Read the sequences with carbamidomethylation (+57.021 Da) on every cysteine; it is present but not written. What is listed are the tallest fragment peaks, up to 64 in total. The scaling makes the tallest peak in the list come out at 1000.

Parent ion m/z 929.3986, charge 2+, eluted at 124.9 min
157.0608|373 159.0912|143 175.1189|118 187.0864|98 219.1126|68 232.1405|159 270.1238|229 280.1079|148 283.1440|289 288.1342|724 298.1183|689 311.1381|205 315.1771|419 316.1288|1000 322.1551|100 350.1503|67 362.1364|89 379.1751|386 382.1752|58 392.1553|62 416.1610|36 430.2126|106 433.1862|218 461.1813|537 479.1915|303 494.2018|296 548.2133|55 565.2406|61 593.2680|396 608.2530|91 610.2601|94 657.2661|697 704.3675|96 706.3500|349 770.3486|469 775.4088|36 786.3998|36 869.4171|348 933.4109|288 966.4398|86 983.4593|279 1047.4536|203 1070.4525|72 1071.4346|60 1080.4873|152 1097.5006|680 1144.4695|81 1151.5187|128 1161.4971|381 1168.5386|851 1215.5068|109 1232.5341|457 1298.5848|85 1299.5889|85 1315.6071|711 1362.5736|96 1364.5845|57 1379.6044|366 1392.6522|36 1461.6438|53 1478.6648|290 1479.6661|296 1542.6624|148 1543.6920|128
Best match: EWYFANNYIYDM[Oxidation]GR
Confidence in the match: very high
Could also be: none
Mods: oxidation on M12
Calculated mass: 1856.7828 Da
Share of listed intensity explained: 84%
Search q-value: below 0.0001
From protein: Nucleoside-specific channel-forming protein Tsx (tsx, P0A928)
Residues: 123-136
Precursor neutral mass: 1856.783 Da
Order taken from the database: E1-W2
Peak labels:
y1: 175.1189
y2: 232.1405
y3: 379.1751
y4: 494.2018
y5: 657.2661
y6: 770.3486
y7: 933.4109
y8: 1047.4536
y9: 1161.4971
y10: 1232.5341
y11: 1379.6044
y12: 1542.6624
b2: 316.1288
b3: 479.1915
b10: 1364.5845
y3-CH4SO: 315.1771
y5-CH4SO: 593.2680
y6-CH4SO: 706.3500
y7-CH4SO: 869.4171
y8-CH4SO: 983.4593
y9-CH4SO: 1097.5006
y9-NH3: 1144.4695
y10-CH4SO: 1168.5386
y10-NH3: 1215.5068
y11-CH4SO: 1315.6071
y11-NH3: 1362.5736
y12-CH4SO: 1478.6648
b2-H2O: 298.1183
b3-H2O: 461.1813
b4-H2O: 608.2530
a2: 288.1342
int(FA): 219.1126
int(YF-CO): 283.1440
int(YF): 311.1381
int(WY-CO): 322.1551
int(WY): 350.1503
int(YFA): 382.1752
int(NNY): 392.1553
Imm-W: 159.0912
y12-CH4SO M+1: 1479.6661

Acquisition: Conditions of this sample: organism: Bdellovibrio bacteriovorus; material: cells; extract: whole cell extract; method: Q Exactive, HCD, 120 min gradient. The enzyme used for digestion was trypsin. Fragmentation technique: HCD.